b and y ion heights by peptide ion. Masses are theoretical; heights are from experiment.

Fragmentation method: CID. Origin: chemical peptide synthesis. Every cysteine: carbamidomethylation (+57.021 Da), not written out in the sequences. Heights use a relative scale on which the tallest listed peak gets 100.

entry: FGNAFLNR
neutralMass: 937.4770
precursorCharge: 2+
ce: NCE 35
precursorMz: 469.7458
#	M/Z	abundance	annotation
1	175.119	4	y1
2	205.097	12	b2
3	289.162	19	y2
4	319.140	19	b3
5	367.701	13	y6^2
6	390.177	35	b4
7	396.212	3	y7^2
8	402.246	55	y3
9	537.246	13	b5
10	549.314	100	y4
11	620.352	35	y5
12	650.330	5	b6
13	734.394	28	y6
14	791.416	15	y7

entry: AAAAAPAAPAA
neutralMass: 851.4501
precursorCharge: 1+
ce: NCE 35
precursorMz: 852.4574
#	M/Z	abundance	annotation
1	258.145	3	y3
2	329.182	1	y4
3	356.193	5	b5
4	453.246	9	b6
5	497.272	32	y6
6	524.283	25	b7
7	568.309	7	y7
8	595.320	100	b8
9	639.346	3	y8
10	692.373	3	b9
11	710.383	2	y9
12	763.410	7	b10

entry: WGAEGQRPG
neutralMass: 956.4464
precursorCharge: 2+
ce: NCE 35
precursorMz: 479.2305
#	M/Z	abundance	annotation
1	173.092	26	y2
2	244.108	25	b2
3	257.640	2	y5^2
4	315.145	30	b3
5	322.162	7	y6^2
6	329.193	29	y3
7	357.680	4	y7^2
8	386.191	3	y8^2
9	393.188	6	b7^2
10	441.714	6	b8^2
11	444.188	36	b4
12	457.252	37	y4
13	501.209	2	b5
14	514.273	100	y5
15	629.268	4	b6
16	643.316	45	y6
17	714.353	34	y7
18	771.374	27	y8
19	785.369	17	b7

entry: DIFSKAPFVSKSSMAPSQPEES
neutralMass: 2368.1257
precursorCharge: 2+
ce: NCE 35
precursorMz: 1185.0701
#	M/Z	abundance	annotation
1	376.187	2	b3
2	461.188	41	y4
3	463.219	7	b4
4	589.246	4	y5
5	591.314	9	b5
6	654.353	1	b12^2
7	662.351	30	b6
8	697.869	1	b13^2
9	732.338	2	y14^2
10	759.404	4	b7
11	763.390	1	b14^2
12	773.331	100	y7
13	798.908	10	b15^2
14	844.368	42	y8
15	847.435	1	b16^2
16	854.398	1	y16^2
17	889.917	3	y17^2
18	890.951	5	b17^2
19	906.472	10	b8
20	953.964	8	y18^2
21	954.980	20	b18^2
22	975.409	9	y9
23	997.480	12	y19^2
24	1003.506	3	b19^2
25	1005.540	31	b9
26	1062.441	18	y10
27	1068.027	21	b20^2
28	1071.015	21	y20^2
29	1092.572	11	b10
30	1127.557	40	y21^2
31	1132.549	61	b21^2
32	1149.473	23	y11

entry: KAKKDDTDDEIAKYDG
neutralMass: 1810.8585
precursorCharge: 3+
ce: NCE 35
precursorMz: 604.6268
#	M/Z	abundance	annotation
1	191.066	2	y2
2	200.139	7	b2
3	277.134	6	y5^2
4	286.182	2	b5^2
5	328.234	4	b3
6	333.676	4	y6^2
7	343.695	11	b6^2
8	354.130	10	y3
9	394.219	6	b7^2
10	398.198	1	y7^2
11	451.733	29	b8^2
12	455.711	3	y8^2
13	456.329	5	b4
14	482.225	22	y4
15	509.246	63	b9^2
16	513.225	2	y9^2
17	553.262	100	y5
18	563.749	9	y10^2
19	571.356	10	b5
20	573.767	81	b10^2
21	621.262	21	y11^2
22	630.309	64	b11^2
23	665.828	31	b12^2
24	666.346	72	y6
25	686.383	9	b6
26	729.875	33	b13^2
27	742.823	4	y13^2
28	787.431	8	b7
29	795.388	29	y7
30	806.870	18	y14^2
31	811.407	23	b14^2
32	842.389	54	y15^2
33	868.921	13	b15^2
34	902.458	5	b8
35	910.415	26	y8
36	1017.485	4	b9
37	1025.442	6	y9
38	1126.490	3	y10
39	1146.527	4	b10
40	1241.517	2	y11
41	1259.611	2	b11
42	1330.649	4	b12

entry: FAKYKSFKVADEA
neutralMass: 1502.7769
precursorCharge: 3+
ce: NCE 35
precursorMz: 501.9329
#	M/Z	abundance	annotation
1	219.113	5	b2
2	316.666	4	y6^2
3	319.687	6	b5^2
4	334.124	2	y3
5	347.208	4	b3
6	363.203	6	b6^2
7	390.200	2	y7^2
8	405.162	3	y4
9	433.716	6	y8^2
10	436.737	4	b7^2
11	510.271	5	b4
12	550.319	4	b9^2
13	579.295	2	y10^2
14	585.837	18	b10^2
15	632.325	9	y6
16	638.366	17	b5
17	643.343	56	y11^2
18	678.862	11	y12^2
19	707.872	100	b12^2
20	779.393	3	y7
21	866.425	3	y8
22	872.466	2	b7

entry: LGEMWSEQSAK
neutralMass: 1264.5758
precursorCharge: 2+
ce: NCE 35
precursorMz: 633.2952
#	M/Z	abundance	annotation
1	218.150	2	y2
2	300.155	20	b3
3	305.182	9	y3
4	418.201	4	y7^2
5	431.196	19	b4
6	433.241	10	y4
7	483.721	3	y8^2
8	548.242	5	y9^2
9	562.283	18	y5
10	576.753	5	y10^2
11	617.275	26	b5
12	649.315	87	y6
13	704.307	5	b6
14	833.350	5	b7
15	835.394	100	y7
16	961.408	7	b8
17	966.435	39	y8
18	1048.440	2	b9
19	1095.478	7	y9
20	1119.478	5	b10
21	1152.499	11	y10

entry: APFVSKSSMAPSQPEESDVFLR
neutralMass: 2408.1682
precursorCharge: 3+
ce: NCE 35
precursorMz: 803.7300
#	M/Z	abundance	annotation
1	288.203	1	y2
2	316.166	2	b3
3	415.234	5	b4
4	435.271	6	y3
5	502.266	2	b5
6	503.755	2	b10^2
7	534.340	5	y4
8	546.272	66	y9^2
9	552.281	2	b11^2
10	595.797	4	b12^2
11	610.301	5	y10^2
12	630.361	2	b6
13	649.367	5	y5
14	659.827	46	b13^2
15	702.344	90	y12^2
16	708.353	2	b14^2
17	717.393	1	b7
18	736.399	10	y6
19	737.862	16	y13^2
20	772.874	5	b15^2
21	837.396	4	b16^2
22	865.441	11	y7
23	880.912	2	b17^2
24	890.415	1	y16^2
25	935.466	15	b9
26	938.425	4	b18^2
27	954.462	3	y17^2
28	987.959	6	b19^2
29	994.484	8	y8
30	997.978	14	y18^2
31	1006.503	56	b10
32	1047.512	9	y19^2
33	1061.494	2	b20^2
34	1091.537	100	y9
35	1118.036	4	b21^2
36	1121.046	11	y20^2
37	1190.587	4	b12
38	1219.595	4	y10
39	1306.627	2	y11
40	1318.646	26	b13
41	1403.680	3	y12